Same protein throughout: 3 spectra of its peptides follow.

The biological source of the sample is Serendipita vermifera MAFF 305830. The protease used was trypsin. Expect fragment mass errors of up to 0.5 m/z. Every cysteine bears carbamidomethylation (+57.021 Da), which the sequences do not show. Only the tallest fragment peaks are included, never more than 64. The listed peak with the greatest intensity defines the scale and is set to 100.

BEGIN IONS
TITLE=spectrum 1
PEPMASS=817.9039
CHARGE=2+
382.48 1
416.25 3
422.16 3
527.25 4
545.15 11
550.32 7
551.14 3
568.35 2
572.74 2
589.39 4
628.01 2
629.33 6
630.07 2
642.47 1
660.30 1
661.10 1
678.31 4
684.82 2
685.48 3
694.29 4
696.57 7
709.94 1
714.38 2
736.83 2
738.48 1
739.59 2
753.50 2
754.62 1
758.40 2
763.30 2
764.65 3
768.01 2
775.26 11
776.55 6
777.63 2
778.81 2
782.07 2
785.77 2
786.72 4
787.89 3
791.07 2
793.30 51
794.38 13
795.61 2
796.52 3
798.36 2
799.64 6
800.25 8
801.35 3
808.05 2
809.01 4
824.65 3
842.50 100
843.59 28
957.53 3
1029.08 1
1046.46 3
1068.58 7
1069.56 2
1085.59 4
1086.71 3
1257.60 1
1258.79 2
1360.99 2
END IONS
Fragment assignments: b5 = 550.32, b5 isotope = 551.14, y5 = 589.39, y12(2+) = 629.33, b6 = 678.31, b7-H2O = 775.26, b7 = 793.30, b7 isotope = 794.38, p-H2O(2+) = 809.01, y8-H2O = 824.65, y8 = 842.50, y8 isotope = 843.59, y9 = 957.53, b10 = 1046.46, y10-NH3 = 1068.58, y10-NH3 isotope = 1069.56, y10 = 1085.59, y10 isotope = 1086.71
Ranked matches:
1) TFEGDQDPGVQSVKK (almost certain, 99%)

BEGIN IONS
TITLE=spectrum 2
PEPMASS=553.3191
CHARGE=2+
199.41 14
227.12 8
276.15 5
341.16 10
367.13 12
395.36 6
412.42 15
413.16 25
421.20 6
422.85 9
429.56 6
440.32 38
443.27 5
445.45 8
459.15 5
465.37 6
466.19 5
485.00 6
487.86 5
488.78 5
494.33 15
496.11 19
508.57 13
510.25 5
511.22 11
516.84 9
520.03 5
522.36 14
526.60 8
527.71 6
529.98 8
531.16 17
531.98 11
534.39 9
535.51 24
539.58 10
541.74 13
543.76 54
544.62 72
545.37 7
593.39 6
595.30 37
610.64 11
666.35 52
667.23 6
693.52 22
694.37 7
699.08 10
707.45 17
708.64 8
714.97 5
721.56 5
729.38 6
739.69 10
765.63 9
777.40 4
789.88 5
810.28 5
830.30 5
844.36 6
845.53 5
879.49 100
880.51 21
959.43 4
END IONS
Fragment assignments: b2 = 227.12, b3 = 341.16, y3 = 367.13, a4 = 412.42, b4 = 440.32, b5-NH3 = 494.33, y4 = 496.11, b5 = 511.22, p-H2O(2+) = 544.62, b6-NH3 = 593.39, y5 = 595.30, b6 = 610.64, y6 = 666.35, y6 isotope = 667.23, b7-H2O = 721.56, y7 = 765.63, y8 = 879.49, y8 isotope = 880.51, b9 = 959.43
Ranked matches:
1) LINVAVEYGK (almost certain, 99%)

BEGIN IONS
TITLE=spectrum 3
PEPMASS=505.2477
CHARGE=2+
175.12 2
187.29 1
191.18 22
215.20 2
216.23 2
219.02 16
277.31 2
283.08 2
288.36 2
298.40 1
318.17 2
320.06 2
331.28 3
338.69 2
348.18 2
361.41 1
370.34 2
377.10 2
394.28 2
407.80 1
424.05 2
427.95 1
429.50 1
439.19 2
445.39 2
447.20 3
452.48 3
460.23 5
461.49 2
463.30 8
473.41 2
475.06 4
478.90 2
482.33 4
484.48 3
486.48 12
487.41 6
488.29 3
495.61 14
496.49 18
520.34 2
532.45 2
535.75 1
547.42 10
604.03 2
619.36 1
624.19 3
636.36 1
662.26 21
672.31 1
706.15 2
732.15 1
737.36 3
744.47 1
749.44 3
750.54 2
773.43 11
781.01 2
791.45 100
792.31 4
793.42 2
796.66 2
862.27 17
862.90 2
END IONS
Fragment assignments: a2 = 191.18, b2 = 219.02, b3 = 348.18, b4 = 463.30, p-H2O(2+) = 496.49, y5 = 547.42, y6 = 662.26, y7-H2O = 773.43, y7 = 791.45, y7 isotope = 792.31, y8 = 862.27
Ranked matches:
1) FAEDGETLK (almost certain, 99%)

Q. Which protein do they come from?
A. Transaldolase (M408DRAFT_67204, A0A0C2XL39).

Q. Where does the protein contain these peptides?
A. LINVAVEYGK (52-61), TFEGDQDPGVQSVKK (195-209), FAEDGETLK (308-316).

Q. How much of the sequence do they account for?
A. Covered residues: 34/325 (10%).